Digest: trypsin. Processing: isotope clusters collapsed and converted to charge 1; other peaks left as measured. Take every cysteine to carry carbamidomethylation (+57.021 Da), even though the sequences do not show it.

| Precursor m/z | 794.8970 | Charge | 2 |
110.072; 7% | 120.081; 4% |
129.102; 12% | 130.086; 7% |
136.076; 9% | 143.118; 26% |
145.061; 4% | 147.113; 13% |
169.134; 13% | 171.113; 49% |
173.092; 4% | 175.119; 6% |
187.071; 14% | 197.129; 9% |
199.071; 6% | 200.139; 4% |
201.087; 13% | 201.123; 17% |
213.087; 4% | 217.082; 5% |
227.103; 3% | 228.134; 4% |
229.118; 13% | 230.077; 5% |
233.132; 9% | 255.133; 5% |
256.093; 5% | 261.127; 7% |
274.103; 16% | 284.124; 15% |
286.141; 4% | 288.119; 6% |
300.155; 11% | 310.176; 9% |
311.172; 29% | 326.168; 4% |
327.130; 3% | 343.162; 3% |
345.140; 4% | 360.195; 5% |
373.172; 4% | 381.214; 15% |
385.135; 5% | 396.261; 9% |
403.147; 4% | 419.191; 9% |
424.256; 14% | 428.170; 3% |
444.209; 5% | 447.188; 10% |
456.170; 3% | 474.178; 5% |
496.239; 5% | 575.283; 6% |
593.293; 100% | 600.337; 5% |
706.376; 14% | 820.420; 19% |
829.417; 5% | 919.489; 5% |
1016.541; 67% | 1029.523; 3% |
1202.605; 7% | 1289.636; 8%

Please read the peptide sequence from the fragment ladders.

The neutral mass calculated from the precursor m/z 794.8970 and charge 2+ is 1587.779 Da.

y ladder (C-terminus first), start = water + proton (19.018):
y1 147.113: +128.095 = K
y2 310.176: +163.063 = Y
y3 381.214: +71.038 = A
y4 496.239: +115.025 = D
y5 593.293: +97.054 = P
y6 706.376: +113.083 = L/I
y7 820.420: +114.044 = N
y8 919.489: +99.069 = V
y9 1016.541: +97.052 = P
y 1202.605: +186.064 = a gap that fits W, or A + D, or E + G (order open)
y 1289.636: +87.031 = S
The gap from the last y ion to the whole peptide (MH+) is 299.15, which corresponds to a gap that fits L/I + W (order open)

Starting from a proton (1.007), the b series reads from the N-terminus:
b2 171.113: +170.106 = a gap that fits A + V, or G + L/I (order open)
b3 300.155: +129.042 = E
b5 444.209: +144.054 = a gap that fits G + S (order open)

Given the precursor mass, the b ion at 444.209 and the y ion at 1202.605 break bonds that are 57.02 apart: G
Given the precursor mass, the b ion at 444.209 and the y ion at 1016.541 break bonds that are 129.04 apart: E

That gives <gap 170.106>ESGEPVNLPDAYK; these steps do not settle the rest. L = Leu or Ile.

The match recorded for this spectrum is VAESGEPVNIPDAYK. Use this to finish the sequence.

170.106: VA, 170.106 by calculation
Whole peptide: calculated 1587.778 Da, measured 1587.779.

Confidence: 0.99
Peak identities:
- 129.102: y1-H2O
- 130.086: y1-NH3
- 136.076: immonium Y
- 143.118: a2
- 145.061: internal SG
- 147.113: y1
- 169.134: internal PV-CO
- 171.113: b2
- 173.092: internal AE-CO
- 187.071: internal GE
- 197.129: internal PV
- 199.071: internal ES-H2O
- 200.139: internal NI-CO
- 201.087: internal AE
- 213.087: internal PD
- 217.082: internal ES
- 227.103: internal EP
- 228.134: internal NI
- 256.093: internal ESG-H2O
- 274.103: internal ESG
- 284.124: internal GEP
- 288.119: internal AES
- 300.155: b3
- 310.176: y2
- 311.172: internal PVN
- 345.140: internal AESG
- 381.214: y3
- 403.147: internal ESGE
- 424.256: internal PVNI
- 444.209: b5
- 447.188: internal PDAY
- 496.239: y4
- 575.283: y5-H2O
- 593.293: y5
- 706.376: y6
- 820.420: y7
- 919.489: y8
- 1016.541: y9
- 1202.605: y11
- 1289.636: y12